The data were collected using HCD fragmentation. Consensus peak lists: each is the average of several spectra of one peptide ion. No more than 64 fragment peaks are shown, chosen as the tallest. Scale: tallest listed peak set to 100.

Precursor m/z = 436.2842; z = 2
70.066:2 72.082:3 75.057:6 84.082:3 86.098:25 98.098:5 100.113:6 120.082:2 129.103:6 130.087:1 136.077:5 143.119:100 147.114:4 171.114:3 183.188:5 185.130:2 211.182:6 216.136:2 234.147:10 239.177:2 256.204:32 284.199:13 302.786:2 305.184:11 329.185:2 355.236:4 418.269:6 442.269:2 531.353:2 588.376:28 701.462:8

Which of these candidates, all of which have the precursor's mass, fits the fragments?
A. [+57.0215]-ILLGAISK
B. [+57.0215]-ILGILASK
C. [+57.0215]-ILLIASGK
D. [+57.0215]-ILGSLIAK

Chosen: B ([+57.0215]-ILGILASK).

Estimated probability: 0.99
Peak labels: 143.119 -> a1; 256.204 -> a2; 588.376 -> y6; 86.098 -> immonium L/I; 284.199 -> b2; 305.184 -> y3; 234.147 -> y2; 701.462 -> y7; 418.269 -> y4; 129.103 -> y1-18; 355.236 -> internal-GILA; 147.114 -> y1; 84.082 -> immonium K-17; 171.114 -> b1; 216.136 -> y2-18; 531.353 -> y5; 185.130 -> internal-LA; 130.087 -> y1-17